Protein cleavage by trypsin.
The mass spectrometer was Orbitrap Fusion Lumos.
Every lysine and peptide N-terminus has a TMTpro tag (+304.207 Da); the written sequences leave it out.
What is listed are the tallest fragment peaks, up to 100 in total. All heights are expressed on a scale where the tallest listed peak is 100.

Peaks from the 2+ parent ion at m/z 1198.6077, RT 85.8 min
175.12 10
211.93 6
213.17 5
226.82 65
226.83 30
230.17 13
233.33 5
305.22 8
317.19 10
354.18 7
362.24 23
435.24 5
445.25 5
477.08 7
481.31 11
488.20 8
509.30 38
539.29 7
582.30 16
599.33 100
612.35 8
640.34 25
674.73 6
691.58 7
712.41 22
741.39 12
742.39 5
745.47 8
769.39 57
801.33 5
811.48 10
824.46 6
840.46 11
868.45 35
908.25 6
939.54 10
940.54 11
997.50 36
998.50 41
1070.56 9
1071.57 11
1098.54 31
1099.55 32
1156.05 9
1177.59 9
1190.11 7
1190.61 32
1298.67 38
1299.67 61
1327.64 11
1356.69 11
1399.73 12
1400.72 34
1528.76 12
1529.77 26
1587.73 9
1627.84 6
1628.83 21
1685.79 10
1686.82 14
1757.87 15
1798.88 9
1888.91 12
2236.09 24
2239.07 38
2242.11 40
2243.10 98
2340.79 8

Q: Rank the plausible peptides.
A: GFMEVETPMMQVIPGGAAAR
Estimated confidence: very strong

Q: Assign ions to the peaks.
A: y1 175.12 | y3 317.19 | y5 445.25 | y7 599.33 | y8 712.41 | y9 811.48 | y10 939.54 | y13 1298.67 | y14 1399.73 | y15 1528.76 | y16 1627.84 | b1 362.24 | b2 509.30 | b3 640.34 | b4 769.39 | b5 868.45 | b6 997.50 | b7 1098.54 | y7-NH3 582.30 | b8-H2O 1177.59 | a2 481.31 | a3 612.35 | a4 741.39 | a5 840.46 | internal PGGAA 354.18 | internal PMMQ 488.20 | tag ion 305.22 | y10 iso1 940.54 | b6 iso1 998.50 | b7 iso1 1099.55

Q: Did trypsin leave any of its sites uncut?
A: Count: 0.

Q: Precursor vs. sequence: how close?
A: Taking 1198.6084 as the calculated m/z, the error equals -0.6 ppm.

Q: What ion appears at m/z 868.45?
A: m/z 868.45 represents b5, namely the first 5 residues (GFMEV), charge 1+.

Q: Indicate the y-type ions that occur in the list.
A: y1, y3, y5, y7, y8, y9, y10, y13, y14, y15 and y16.